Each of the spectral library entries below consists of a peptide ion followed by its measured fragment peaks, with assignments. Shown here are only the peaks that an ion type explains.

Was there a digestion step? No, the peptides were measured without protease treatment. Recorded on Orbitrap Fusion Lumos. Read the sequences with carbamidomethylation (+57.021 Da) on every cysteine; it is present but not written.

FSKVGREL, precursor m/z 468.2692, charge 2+
1) 120.081:32 "Imm-F"
2) 198.123:3 "internal SK-H2O"
3) 207.112:15 "a2"
4) 216.134:15 "internal SK"
5) 235.107:6 "b2"
6) 243.133:1 "y2-H2O"
7) 297.191:1 "internal SKV-H2O"
8) 313.198:1 "internal VGR"
9) 315.202:1 "internal SKV"
10) 345.191:2 "b3-H2O"
11) 363.201:3 "b3"
12) 400.217:1 "y3-NH3"
13) 434.275:2 "a4"
14) 442.240:1 "internal VGRE"
15) 444.259:4 "b4-H2O"
16) 462.270:7 "b4"
17) 474.266:52 "y4"
18) 573.334:100 "y5"
19) 684.402:16 "y6-NH3"
20) 701.429:80 "y6"
21) 770.450:9 "y7-H2O"
22) 771.438:3 "y7-NH3"
23) 776.438:2 "a7"
24) 788.461:83 "y7"
25) 804.433:3 "b7"
26) 935.527:55 "precursor"
Probability correct: 99%